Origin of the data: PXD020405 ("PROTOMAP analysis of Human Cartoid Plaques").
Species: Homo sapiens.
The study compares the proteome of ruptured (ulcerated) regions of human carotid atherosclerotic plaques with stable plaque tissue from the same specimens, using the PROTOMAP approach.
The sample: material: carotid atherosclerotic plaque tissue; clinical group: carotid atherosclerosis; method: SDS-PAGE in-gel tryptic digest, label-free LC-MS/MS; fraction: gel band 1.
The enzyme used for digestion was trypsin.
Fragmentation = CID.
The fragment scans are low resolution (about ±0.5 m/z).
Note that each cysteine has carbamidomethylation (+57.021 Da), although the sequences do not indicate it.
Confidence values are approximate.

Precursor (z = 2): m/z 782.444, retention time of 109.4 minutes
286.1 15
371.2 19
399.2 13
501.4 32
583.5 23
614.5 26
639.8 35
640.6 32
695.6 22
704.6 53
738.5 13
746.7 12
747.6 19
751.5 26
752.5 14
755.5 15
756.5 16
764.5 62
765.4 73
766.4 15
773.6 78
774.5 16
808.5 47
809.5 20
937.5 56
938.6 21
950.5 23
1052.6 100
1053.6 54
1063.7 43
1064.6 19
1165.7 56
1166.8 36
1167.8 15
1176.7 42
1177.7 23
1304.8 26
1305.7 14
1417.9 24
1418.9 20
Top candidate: GVEILDEGHILQLK, probability 99%
Calculated mass: 1562.8668 Da | Intensity explained: 80% | Bond coverage: 12 of 13 | Source protein: Hemicentin-1 (HMCN1, Q96RW7) | Precursor neutral mass: 1562.873 Da
Identified fragments: [(1052.6, "y9"), (773.6, "prec-H2O++"), (1165.7, "y10"), (937.5, "y8"), (1053.6, "y9 iso1"), (704.6, "y12++"), (808.5, "y7"), (1063.7, "b10"), (1176.7, "b11"), (1166.8, "y10 iso1"), (639.8, "y11++"), (501.4, "y4"), (751.5, "y6"), (614.5, "y5"), (1304.8, "b12"), (1417.9, "b13"), (1177.7, "b11 iso1"), (950.5, "b9"), (583.5, "y10++"), (695.6, "y12-H2O++"), (938.6, "y8 iso1"), (1418.9, "b13 iso1"), (809.5, "y7 iso1"), (1064.6, "b10 iso1"), (371.2, "a4 or y3-NH3"), (756.5, "b7"), (286.1, "b3"), (1305.7, "b12 iso1"), (752.5, "y6 iso1"), (738.5, "b7-H2O"), (399.2, "b4")]